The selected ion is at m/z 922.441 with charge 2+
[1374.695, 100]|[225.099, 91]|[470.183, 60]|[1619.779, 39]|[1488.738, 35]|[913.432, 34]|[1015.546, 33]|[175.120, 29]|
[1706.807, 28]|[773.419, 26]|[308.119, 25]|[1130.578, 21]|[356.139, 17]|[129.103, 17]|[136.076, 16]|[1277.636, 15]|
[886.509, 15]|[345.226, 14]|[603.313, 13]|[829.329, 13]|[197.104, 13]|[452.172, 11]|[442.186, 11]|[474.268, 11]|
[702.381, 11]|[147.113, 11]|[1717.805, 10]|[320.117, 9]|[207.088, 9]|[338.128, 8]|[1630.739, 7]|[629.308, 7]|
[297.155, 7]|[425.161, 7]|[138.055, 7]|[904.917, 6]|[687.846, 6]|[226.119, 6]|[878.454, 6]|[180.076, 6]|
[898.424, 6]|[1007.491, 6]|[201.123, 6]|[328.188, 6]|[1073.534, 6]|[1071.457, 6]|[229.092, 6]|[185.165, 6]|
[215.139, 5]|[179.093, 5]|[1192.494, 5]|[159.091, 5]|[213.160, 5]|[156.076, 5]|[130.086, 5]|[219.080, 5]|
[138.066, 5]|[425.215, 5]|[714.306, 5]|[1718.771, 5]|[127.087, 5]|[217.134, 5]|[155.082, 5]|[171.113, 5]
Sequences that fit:
1. HSMNPFDEIAVEEAVR (99%)
Modified residues: none
Molecular formula: C79H122N22O27S
Calculated mass: 1842.8570 Da
Intensity explained: 73%
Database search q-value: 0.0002
Source protein: Electron transfer flavoprotein subunit beta (GEV33_008765, A0A8J6HG39)
Observed mass: 1842.867 Da
Matched peaks: 1374.695 [y12]; 225.099 [b2]; 470.183 [b4]; 1619.779 [y14]; 1488.738 [y13]; 913.432 [prec-H2O 2+]; 1015.546 [y9]; 175.120 [y1]; 1706.807 [y15]; 773.419 [y7]; 1130.578 [y10]; 356.139 [b3]; 1277.636 [y11]; 886.509 [y8]; 345.226 [y3]; 603.313 [y5]; 829.329 [b7]; 197.104 [a2]; 452.172 [b4-H2O]; 442.186 [a4]; 474.268 [y4]; 702.381 [y6]; 207.088 [b2-H2O]; 338.128 [b3-H2O]; 687.846 [y12 2+]; 1071.457 [b9]; 219.080 [internal-SM]; 714.306 [b6]; 171.113 [internal-AV]

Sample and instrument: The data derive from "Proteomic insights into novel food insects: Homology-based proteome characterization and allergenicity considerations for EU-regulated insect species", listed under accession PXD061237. Recorded for this sample: material: dried whole insect powder. Proteins were subjected to digestion with trypsin. Which instrument? Q Exactive HF.